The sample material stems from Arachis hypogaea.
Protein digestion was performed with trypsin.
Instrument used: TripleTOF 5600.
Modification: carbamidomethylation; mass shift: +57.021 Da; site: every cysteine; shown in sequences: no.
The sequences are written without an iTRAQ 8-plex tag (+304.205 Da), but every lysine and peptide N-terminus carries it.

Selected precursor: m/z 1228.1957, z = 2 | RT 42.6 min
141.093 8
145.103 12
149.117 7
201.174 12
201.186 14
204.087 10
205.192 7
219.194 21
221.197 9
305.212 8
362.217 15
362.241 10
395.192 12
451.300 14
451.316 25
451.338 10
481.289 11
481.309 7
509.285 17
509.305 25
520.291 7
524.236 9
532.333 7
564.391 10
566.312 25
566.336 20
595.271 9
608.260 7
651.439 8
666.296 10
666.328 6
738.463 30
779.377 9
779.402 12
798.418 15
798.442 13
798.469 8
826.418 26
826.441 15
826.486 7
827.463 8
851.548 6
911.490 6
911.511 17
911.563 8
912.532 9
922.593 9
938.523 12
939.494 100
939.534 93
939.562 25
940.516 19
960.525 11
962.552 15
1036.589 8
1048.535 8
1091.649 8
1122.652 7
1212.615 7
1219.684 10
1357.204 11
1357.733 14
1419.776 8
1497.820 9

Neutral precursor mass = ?
The neutral mass is 2454.377 Da, from (m/z − 1.00728) × 2.

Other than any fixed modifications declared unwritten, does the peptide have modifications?
No modifications to list.

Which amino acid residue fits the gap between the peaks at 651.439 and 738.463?
The residue matching the gap of 87.024 is serine (S), residue mass 87.032.

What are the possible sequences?
#1 GFGPYLPPAEEAAISSLK	99%

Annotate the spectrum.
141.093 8 ?
145.103 12 ?
149.117 7 ?
201.174 12 ?
201.186 14 ?
204.087 10 ?
205.192 7 ?
219.194 21 ?
221.197 9 ?
305.212 8 tag ion
362.217 15 ?
362.241 10 ?
395.192 12 internal PPAE
451.300 14 ?
451.316 25 y_1
451.338 10 ?
481.289 11 ?
481.309 7 a_2
509.285 17 ?
509.305 25 b_2
520.291 7 ?
524.236 9 internal PPAEE
532.333 7 ?
564.391 10 y_2
566.312 25 ?
566.336 20 ?
595.271 9 internal PPAEEA
608.260 7 ?
651.439 8 y_3
666.296 10 ?
666.328 6 ?
738.463 30 y_4
779.377 9 ?
779.402 12 ?
798.418 15 ?
798.442 13 a_5
798.469 8 ?
826.418 26 ?
826.441 15 b_5
826.486 7 ?
827.463 8 ?
851.548 6 y_5
911.490 6 ?
911.511 17 ?
911.563 8 ?
912.532 9 ?
922.593 9 y_6
938.523 12 ?
939.494 100 ?
939.534 93 b_6
939.562 25 ?
940.516 19 ?
960.525 11 ?
962.552 15 ?
1036.589 8 b_7
1048.535 8 ?
1091.649 8 ?
1122.652 7 y_8
1212.615 7 ?
1219.684 10 p-NH3(2+)
1357.204 11 ?
1357.733 14 ?
1419.776 8 y_11
1497.820 9 ?

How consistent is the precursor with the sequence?
Compared with the calculated m/z (1228.1883), the error amounts to +6.1 ppm.

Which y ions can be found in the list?
y1, y2, y3, y4, y5, y6, y8 and y11.

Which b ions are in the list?
b2, b5, b6 and b7.

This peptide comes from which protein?
Elongation factor 1-gamma (Ahy_A02g008663, A0A445EF60), residues 118 to 135; the same sequence is also encoded elsewhere (other genes: 1).